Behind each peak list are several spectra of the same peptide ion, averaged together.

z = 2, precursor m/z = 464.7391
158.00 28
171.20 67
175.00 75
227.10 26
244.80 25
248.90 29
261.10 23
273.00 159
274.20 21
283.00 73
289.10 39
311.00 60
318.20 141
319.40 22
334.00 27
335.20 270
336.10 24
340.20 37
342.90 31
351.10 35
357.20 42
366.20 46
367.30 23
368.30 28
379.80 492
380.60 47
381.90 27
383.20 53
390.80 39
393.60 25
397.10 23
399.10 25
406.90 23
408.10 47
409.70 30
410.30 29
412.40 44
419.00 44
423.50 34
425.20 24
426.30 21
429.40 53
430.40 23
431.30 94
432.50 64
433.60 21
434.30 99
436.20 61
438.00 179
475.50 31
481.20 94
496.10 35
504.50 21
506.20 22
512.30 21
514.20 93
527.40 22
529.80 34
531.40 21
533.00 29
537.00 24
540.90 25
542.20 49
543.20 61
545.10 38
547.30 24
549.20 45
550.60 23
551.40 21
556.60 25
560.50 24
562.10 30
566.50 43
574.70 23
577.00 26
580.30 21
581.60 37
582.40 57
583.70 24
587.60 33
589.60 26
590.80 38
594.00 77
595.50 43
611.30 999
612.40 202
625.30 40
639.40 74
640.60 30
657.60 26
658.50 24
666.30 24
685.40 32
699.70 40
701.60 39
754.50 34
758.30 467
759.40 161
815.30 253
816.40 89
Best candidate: LGFYIC[+57.0215]R - 0.99
Monoisotopic mass: 927.4637 Da; Matched intensity: 49%; Cleavages seen: 6 of 6; Protein match: 3-keto-steroid reductase erg27 (erg27, O74732); Organism: Schizosaccharomyces pombe; Residues whose order the peaks leave open: none
Peaks accounted for: 175.00: y1 +R; 335.20: y2 +C[+57.0215]; 611.30: y4 +YI; 758.30: y5 +F; 379.80: y5^2; 815.30: y6 +G; 318.20: b3 +LGF; 481.20: b4 +Y; 431.30: y3-NH3; 612.40: y4+i; 759.40: y5+i; 816.40: y6+i

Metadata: Derived from Schizosaccharomyces pombe. Acquired with CID fragmentation. Expect fragment mass errors of up to 0.5 m/z.